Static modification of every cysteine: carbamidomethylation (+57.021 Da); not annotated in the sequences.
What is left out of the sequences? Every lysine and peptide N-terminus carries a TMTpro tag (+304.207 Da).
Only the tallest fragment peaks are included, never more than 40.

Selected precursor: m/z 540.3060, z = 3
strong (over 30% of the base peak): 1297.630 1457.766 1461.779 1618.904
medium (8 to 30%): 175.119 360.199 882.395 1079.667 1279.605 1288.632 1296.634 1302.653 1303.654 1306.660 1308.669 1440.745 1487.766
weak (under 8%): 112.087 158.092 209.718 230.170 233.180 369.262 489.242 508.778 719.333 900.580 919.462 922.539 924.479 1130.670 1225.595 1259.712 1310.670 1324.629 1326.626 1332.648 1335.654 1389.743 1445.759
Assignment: KYTEEQGR (0.90)
Modified residues: only the fixed ones; Formula: C58[13C]14H117N15[15N]4O22; Theoretical neutral mass: 1617.8972 Da; Matched intensity: 27%; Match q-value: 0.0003; Protein: Acylphosphatase (LOC103054974, A0A9F2QZ69); Location: 24-31; Measured neutral mass: 1617.896 Da; Residues whose order the peaks leave open: T3-E4, Q6-G7
Fragment ions: {"112.087": "imm. R-NH3", "158.092": "y1-NH3", "175.119": "y1", "360.199": "y3", "369.262": "b1^2", "489.242": "y4", "719.333": "y6", "882.395": "y7", "900.580": "b2", "1130.670": "b4", "1259.712": "b5", "1618.904": "precursor"}

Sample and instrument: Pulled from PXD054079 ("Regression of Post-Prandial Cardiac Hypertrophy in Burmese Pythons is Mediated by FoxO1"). Derived from Python bivittatus. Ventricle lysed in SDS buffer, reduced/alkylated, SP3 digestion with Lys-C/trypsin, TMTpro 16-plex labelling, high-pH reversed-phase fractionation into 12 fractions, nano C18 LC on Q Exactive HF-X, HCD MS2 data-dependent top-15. Conditions of this sample: material: heart ventricle tissue; mixed: pooled feeding timepoints (TMT multiplex). Digested with trypsin. Instrument of acquisition: Q Exactive HF-X. Where isotope peaks gave a fragment's charge, it was converted to its singly charged m/z.